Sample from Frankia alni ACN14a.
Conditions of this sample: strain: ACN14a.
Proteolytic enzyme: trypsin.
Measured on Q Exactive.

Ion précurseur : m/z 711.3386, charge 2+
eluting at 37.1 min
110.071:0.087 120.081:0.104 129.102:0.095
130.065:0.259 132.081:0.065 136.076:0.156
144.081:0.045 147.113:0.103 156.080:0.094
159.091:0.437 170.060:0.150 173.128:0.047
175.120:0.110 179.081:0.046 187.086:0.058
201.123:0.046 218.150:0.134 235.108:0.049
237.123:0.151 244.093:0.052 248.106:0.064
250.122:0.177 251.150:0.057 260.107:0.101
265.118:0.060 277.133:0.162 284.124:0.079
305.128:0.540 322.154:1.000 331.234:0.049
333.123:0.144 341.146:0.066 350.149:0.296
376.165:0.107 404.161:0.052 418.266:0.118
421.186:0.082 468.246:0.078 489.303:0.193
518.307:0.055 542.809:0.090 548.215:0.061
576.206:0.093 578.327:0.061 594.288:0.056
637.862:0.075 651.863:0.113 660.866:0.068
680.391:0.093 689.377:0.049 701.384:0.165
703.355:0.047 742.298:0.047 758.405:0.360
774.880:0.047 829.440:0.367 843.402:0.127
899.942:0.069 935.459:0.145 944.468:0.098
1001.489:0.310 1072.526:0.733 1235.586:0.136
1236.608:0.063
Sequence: WYAGDAGPDASIAK
Chance of being right: 0.99
Mods: none | Molecular formula: C64H92N16O21 | Theoretical neutral mass: 1420.6623 Da | Matched intensity: 55% | Residues whose order the peaks leave open: P8-D9
What each peak is:
mz,ion
129.102,y1-H2O+
136.076,imm. Y
147.113,y1+
159.091,imm. W
201.123,y2-NH3+
218.150,y2+
235.108,YA internal
244.093,AGD internal
284.124,PDA internal
322.154,a2+
331.234,y3+
341.146,DAGP internal
350.149,b2+
418.266,y4+
421.186,b3+
489.303,y5+
701.384,y7+
758.405,y8+
829.440,y9+
944.468,y10+
1001.489,y11+
1072.526,y12+
1235.586,y13+